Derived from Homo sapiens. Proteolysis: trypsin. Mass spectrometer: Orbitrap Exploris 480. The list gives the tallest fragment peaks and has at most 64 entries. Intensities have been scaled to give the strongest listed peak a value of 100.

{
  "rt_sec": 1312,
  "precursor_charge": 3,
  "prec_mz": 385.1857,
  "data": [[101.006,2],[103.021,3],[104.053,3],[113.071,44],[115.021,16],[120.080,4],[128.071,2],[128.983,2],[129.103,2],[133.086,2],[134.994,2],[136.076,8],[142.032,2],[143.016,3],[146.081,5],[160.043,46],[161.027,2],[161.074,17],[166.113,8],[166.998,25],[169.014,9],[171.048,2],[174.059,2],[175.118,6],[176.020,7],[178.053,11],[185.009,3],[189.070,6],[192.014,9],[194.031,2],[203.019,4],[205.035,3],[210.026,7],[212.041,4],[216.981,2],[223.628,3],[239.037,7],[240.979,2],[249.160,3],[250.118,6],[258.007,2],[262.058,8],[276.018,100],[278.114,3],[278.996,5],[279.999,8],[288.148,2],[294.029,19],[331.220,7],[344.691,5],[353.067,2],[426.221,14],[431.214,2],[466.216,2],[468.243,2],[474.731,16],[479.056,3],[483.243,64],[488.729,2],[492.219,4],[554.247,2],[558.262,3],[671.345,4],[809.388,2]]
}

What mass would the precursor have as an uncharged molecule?
The m/z less the proton mass (1.00728), all multiplied by 3, is 1152.535 Da.

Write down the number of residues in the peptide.
Residue count: 9.

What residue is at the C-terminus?
Arginine, i.e. R.

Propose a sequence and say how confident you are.
  GMNYLEDRR (near certain, 99%)

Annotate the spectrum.
104.053 -> immonium M, 136.076 -> immonium Y, 161.074 -> a2, 166.113 -> y2^2, 175.118 -> y1, 189.070 -> b2, 223.628 -> y3^2, 288.148 -> y4^2, 331.220 -> y2, 344.691 -> y5^2, 426.221 -> y6^2, 474.731 -> y7-NH3^2, 483.243 -> y7^2, 558.262 -> y4-NH3, 671.345 -> y5-NH3

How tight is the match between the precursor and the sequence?
The m/z should be 385.1855 in theory, so the error is +0.6 ppm.

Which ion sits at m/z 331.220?
The ion y2 gives the peak at m/z 331.220; it corresponds to the last 2 residues (RR), charge 1+.

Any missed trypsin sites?
No cut occurred after R8, so the count is 1.